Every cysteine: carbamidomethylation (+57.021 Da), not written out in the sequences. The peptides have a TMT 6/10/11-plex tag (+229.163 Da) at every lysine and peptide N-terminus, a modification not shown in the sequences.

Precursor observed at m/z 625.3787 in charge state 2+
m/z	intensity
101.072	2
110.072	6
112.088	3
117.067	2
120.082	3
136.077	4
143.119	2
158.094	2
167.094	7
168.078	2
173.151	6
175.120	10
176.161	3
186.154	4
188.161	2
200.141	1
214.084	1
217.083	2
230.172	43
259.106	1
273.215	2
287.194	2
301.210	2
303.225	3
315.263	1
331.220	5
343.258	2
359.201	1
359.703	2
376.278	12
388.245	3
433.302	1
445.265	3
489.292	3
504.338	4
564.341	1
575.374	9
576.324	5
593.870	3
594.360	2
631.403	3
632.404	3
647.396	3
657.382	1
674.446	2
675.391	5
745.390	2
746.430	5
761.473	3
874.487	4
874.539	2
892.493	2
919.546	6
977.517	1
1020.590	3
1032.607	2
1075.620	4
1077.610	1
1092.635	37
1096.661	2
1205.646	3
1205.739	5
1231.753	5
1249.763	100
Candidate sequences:
1. TGTSVAQK: 99%
Chemical formula: C48[13C]8H98N12[15N]2O17
Mass error: -1.2 ppm
Matched intensity: 58%
Cleavages seen: 7 of 7
Observed mass: 1248.743 Da
Order taken from the database: none
Peak labels: {"immonium Q": 101.072, "cleaved tag": 230.172, "a1+": 303.225, "b1+": 331.220, "y1+": 376.278, "b2+": 388.245, "b3+": 489.292, "y2+": 504.338, "y3+": 575.374, "b4+": 576.324, "a5+": 647.396, "b5-H2O+": 657.382, "y4+": 674.446, "b5+": 675.391, "b6+": 746.430, "y5+": 761.473, "b7+": 874.487, "y7+": 919.546, "precursor+": 1249.763}

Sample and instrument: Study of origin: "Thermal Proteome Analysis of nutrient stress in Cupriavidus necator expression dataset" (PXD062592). The sample was prepared from Cupriavidus necator H16. Sample conditions: strain: H16; material: cells. Enzyme: trypsin. The measurements were made on Q Exactive. The software merged each recognised isotope cluster into one peak at charge 1.